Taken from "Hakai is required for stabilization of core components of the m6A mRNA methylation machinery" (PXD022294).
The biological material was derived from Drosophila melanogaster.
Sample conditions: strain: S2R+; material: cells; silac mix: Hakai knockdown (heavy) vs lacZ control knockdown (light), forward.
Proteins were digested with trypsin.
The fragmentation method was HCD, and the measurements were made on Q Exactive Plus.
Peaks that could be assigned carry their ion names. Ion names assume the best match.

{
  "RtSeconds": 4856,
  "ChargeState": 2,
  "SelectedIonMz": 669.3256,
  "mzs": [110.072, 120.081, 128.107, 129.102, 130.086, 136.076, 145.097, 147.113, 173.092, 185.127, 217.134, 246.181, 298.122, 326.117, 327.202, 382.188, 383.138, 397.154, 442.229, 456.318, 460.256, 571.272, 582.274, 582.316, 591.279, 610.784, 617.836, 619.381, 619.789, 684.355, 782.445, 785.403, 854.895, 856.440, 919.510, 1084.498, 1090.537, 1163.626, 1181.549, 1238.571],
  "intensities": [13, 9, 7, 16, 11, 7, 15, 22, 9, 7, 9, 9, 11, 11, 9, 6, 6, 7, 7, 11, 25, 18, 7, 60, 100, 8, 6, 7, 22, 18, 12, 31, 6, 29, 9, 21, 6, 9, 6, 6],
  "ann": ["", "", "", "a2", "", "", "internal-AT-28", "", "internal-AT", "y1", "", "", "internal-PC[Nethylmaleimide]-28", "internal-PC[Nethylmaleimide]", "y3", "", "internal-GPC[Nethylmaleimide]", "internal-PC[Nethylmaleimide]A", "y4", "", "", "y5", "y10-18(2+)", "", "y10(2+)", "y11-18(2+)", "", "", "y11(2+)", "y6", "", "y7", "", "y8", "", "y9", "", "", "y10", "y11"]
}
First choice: VGPC[Nethylmaleimide]ATLEDAAR[Label:13C(6)15N(4)] - very high, 99%
Modified residues: N-ethylmaleimide on C4 and a heavy SILAC label on R12
Formula: C49[13C]6H90N12[15N]4O20S
Error: +3.4 ppm
Cleavages seen: 10 of 11
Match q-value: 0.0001
From protein: Tubulin-specific chaperone E (Tbce, A1Z6J5)
Organism: Drosophila melanogaster
Precursor neutral mass: 1336.637 Da